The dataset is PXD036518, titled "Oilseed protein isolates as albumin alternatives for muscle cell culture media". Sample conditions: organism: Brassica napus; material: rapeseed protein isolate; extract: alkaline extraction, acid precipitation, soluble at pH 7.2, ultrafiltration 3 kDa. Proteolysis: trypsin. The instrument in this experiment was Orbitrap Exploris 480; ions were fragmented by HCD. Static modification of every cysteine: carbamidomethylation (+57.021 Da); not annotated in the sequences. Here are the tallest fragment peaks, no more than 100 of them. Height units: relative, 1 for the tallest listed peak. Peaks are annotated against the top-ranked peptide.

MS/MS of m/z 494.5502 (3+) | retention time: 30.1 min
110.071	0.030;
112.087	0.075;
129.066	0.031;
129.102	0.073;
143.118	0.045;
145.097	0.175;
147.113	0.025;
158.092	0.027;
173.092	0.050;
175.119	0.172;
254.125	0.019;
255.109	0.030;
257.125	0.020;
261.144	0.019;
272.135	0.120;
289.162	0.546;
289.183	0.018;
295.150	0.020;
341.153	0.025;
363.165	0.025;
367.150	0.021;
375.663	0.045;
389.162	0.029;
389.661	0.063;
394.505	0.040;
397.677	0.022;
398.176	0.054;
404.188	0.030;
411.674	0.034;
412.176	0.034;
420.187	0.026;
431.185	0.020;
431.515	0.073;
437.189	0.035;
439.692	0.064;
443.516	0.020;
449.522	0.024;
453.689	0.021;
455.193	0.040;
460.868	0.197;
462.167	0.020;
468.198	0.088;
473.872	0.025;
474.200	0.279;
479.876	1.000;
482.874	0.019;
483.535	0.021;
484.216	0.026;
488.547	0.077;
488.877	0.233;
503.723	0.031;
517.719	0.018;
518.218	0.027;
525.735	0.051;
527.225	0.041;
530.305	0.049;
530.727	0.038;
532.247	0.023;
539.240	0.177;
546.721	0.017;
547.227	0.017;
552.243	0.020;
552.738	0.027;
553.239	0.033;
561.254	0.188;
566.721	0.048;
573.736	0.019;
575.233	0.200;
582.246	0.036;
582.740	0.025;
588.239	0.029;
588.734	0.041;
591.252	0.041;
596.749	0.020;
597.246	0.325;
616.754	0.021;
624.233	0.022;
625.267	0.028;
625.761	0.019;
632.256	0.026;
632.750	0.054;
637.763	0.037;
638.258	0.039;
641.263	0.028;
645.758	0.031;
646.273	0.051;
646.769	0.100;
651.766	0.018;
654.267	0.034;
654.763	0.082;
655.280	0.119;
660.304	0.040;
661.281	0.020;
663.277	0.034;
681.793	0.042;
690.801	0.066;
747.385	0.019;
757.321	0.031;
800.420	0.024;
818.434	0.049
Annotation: none made
Sequence: no peptide assigned